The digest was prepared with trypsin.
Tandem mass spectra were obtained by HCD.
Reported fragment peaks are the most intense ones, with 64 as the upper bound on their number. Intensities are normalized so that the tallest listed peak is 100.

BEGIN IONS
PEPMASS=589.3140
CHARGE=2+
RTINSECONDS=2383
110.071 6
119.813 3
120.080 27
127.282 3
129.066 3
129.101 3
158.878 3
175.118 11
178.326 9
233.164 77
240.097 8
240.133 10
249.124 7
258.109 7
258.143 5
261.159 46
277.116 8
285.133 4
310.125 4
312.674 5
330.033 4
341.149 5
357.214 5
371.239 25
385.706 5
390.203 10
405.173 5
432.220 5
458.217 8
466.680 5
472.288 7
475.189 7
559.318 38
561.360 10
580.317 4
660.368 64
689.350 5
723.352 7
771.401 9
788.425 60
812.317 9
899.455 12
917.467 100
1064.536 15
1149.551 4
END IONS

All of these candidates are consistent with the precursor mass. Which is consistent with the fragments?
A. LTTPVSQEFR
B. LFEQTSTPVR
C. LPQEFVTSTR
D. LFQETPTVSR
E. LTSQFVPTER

B
Matched b and y ion counts: 2 for A, 10 for B, 2 for C, 6 for D and 2 for E.

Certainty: 99%
Peak annotations: Imm-F = 120.080, y1 = 175.118, a2 = 233.164, internal EQ-H2O = 240.097, internal FE-CO = 249.124, internal EQ = 258.109, b2 = 261.159, internal FE = 277.116, y3 = 371.239, y7-H2O++ = 385.706, b3 = 390.203, internal FEQ = 405.173, y4 = 472.288, y5 = 559.318, y6 = 660.368, y7-NH3 = 771.401, y7 = 788.425, y8-H2O = 899.455, y8 = 917.467, y9 = 1064.536